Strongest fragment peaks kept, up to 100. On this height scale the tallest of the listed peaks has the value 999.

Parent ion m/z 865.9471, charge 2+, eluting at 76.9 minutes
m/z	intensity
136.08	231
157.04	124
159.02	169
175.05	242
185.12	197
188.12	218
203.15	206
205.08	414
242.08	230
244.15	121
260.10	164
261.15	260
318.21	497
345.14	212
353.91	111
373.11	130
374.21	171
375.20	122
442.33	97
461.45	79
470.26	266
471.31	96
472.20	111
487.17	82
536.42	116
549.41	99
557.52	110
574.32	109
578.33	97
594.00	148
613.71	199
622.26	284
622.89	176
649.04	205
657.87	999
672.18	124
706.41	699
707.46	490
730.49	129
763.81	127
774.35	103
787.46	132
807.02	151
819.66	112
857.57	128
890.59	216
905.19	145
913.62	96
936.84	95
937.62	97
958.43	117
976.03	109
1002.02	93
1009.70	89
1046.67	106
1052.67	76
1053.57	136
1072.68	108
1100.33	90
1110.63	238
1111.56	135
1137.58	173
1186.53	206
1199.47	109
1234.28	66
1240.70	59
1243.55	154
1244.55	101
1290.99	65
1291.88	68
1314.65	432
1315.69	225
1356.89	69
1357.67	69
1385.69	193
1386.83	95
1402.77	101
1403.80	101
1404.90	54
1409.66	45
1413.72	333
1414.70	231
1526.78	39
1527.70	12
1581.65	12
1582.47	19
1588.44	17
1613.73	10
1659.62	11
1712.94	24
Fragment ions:
| m/z | ion |
|---|---|
| 136.08 | imm(Y) |
| 159.02 | imm(W) |
| 205.08 | y1 |
| 318.21 | y2 |
| 442.33 | a4 |
| 470.26 | b4 |
| 471.31 | b4 isotope |
| 536.42 | b10++ |
| 549.41 | b5-H2O |
| 594.00 | b11++ |
| 657.87 | b13++ |
| 787.46 | b7 |
| 958.43 | b9 |
| 1053.57 | b10-H2O |
| 1186.53 | b11 |
| 1243.55 | b12 |
| 1314.65 | b13 |
| 1315.69 | b13 isotope |
| 1385.69 | a14 |
| 1413.72 | b14 |
| 1414.70 | b14 isotope |
| 1526.78 | b15 |
| 1527.70 | b15 isotope |
Ranking:
#1 LRAEPGYGNLDGAVLW [99%]
Source protein: Oxysterol-binding protein (Osbpl7, A2A716)
Organism: Mus musculus
Residues whose order the peaks leave open: L1-E4, P5-Y7, G8-N9

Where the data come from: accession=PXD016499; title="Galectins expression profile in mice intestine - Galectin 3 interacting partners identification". The sample is from Mus musculus. Conditions of this sample: strain: C57BL/6; material: jejunum enterocytes. Cleaved with trypsin. MS/MS fragmentation: HCD. Expect fragment mass errors of up to 0.5 m/z.